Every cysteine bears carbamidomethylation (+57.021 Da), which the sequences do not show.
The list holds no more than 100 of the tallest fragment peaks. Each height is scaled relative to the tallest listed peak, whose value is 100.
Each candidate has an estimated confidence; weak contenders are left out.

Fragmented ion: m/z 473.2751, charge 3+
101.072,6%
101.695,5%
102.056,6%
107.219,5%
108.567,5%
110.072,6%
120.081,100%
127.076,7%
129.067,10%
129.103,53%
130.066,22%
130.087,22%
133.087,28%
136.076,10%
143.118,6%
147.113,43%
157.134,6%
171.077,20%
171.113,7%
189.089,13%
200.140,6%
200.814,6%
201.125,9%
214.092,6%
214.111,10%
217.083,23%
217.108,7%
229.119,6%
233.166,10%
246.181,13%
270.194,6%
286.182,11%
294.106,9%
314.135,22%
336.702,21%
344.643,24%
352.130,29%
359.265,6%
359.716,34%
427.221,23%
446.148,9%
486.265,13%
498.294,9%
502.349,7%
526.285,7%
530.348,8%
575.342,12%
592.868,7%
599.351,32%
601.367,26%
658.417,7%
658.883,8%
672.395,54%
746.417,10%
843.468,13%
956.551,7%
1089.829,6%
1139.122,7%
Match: TDIRIFPTDLVK
P(correct): 0.99
Competing matches: none
Modifications: none; Elemental formula: C65H108N16O19; Precursor error: +4.1 ppm; Explained intensity: 60%; Protein match: DENN domain-containing protein 3 (DENND3, A2RUS2); Location: 586-597; Taxon: Homo sapiens; Measured neutral mass: 1416.803 Da; Order not fixed by the main ion series: I3-R4, T8-D9
Peak identities:
120.081 → immonium F
672.395 → y6+
129.103 → y1-H2O+
147.113 → y1+
599.351 → b5+
601.367 → y10++
217.083 → b2+
427.221 → internal PTDL
314.135 → internal PTD
130.087 → y1-NH3+
336.702 → y6++
189.089 → a2+
246.181 → y2+
486.265 → b4+
843.468 → b7+
575.342 → y5+
746.417 → b6+
201.125 → internal DI-CO
658.883 → y11++
530.348 → internal IRIF
526.285 → internal PTDLV
229.119 → internal DI
359.265 → y3+
270.194 → internal IR

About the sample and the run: The biological material was derived from Homo sapiens. Recorded for this sample: material: colorectal tissue, microdissected cells (FFPE); clinical group: adenoma. The protease used was trypsin. How were the ions fragmented? By HCD.